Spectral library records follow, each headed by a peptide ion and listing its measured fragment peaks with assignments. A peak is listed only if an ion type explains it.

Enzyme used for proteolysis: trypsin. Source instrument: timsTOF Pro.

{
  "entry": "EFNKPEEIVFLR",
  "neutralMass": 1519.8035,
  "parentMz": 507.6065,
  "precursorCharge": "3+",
  "msms": {"227.105": [3, "internal PE"],"247.146": [2, "internal VF"],"249.127": [4, "a2"],"259.110": [3, "b2-H2O"],"271.177": [9, "y2-NH3"],"288.205": [10, "y2"],"356.146": [18, "internal PEE"],"373.150": [5, "b3-H2O"],"418.248": [7, "y3-NH3"],"435.272": [76, "y3"],"469.230": [4, "internal PEEI"],"484.237": [5, "internal KPEE"],"501.246": [15, "b4-H2O"],"501.786": [5, "y8++"],"517.312": [5, "y4-NH3"],"534.340": [100, "y4"],"647.424": [32, "y5"],"727.344": [13, "b6-H2O"],"728.333": [5, "b6-NH3"],"745.343": [2, "b6"],"758.449": [3, "y6-H2O"],"776.466": [12, "y6"],"856.385": [21, "b7-H2O"],"874.397": [10, "b7"],"905.509": [11, "y7"],"969.461": [5, "b8-H2O"],"1002.560": [20, "y8"]}
}
Match confidence: confident

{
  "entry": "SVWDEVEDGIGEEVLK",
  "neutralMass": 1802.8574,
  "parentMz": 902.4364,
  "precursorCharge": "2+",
  "msms": {"260.200": [10, "y2"],"302.115": [30, "internal WD"],"344.146": [9, "internal DEV"],"373.187": [22, "b3"],"488.210": [19, "b4"],"488.305": [17, "y4"],"530.221": [46, "internal VWDE"],"599.247": [36, "b5-H2O"],"617.258": [86, "b5"],"617.346": [11, "y5"],"674.372": [100, "y6"],"698.307": [26, "b6-H2O"],"716.329": [33, "b6"],"787.443": [10, "y7"],"844.477": [43, "y8"],"959.506": [44, "y9"],"1088.549": [62, "y10"],"1187.610": [35, "y11"],"1316.649": [16, "y12"],"1599.743": [33, "y14-H2O"],"1617.767": [54, "y14"],"1803.870": [13, "precursor"]}
}
Match confidence: confident

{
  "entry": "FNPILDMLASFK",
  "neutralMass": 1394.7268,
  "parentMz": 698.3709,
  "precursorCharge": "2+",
  "msms": {"245.092": [18, "b2-NH3"],"262.122": [46, "b2"],"342.146": [11, "b3-NH3"],"381.213": [22, "y3"],"403.204": [10, "internal MLAS"],"431.198": [22, "internal DMLA"],"452.250": [68, "y4"],"565.343": [42, "y5"],"624.841": [11, "y11++"],"696.375": [13, "y6"],"811.411": [14, "y7"],"924.485": [100, "y8"],"1037.580": [8, "y9"],"1134.622": [98, "y10"]}
}
Match confidence: confident

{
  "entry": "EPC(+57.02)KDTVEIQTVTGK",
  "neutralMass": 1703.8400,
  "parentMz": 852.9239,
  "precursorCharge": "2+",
  "msms": {"287.172": [3, "y3-H2O"],"305.186": [6, "y3"],"369.122": [3, "b3-H2O"],"404.251": [3, "y4"],"480.212": [2, "b8++"],"505.294": [3, "y5"],"600.788": [1, "b10++"],"612.247": [4, "b5-H2O"],"616.324": [2, "y6-NH3"],"630.258": [1, "b5"],"633.360": [3, "y6"],"642.307": [2, "b11-H2O++"],"713.285": [4, "b6-H2O"],"746.442": [3, "y7"],"812.354": [2, "b7-H2O"],"875.477": [5, "y8"],"974.543": [3, "y9"],"1054.506": [2, "b9-H2O"],"1075.584": [2, "y10"],"1182.537": [2, "b10-H2O"],"1190.606": [1, "y11"],"1478.738": [6, "y13"],"1575.792": [9, "y14"],"1704.848": [100, "precursor"]}
}
Match confidence: confident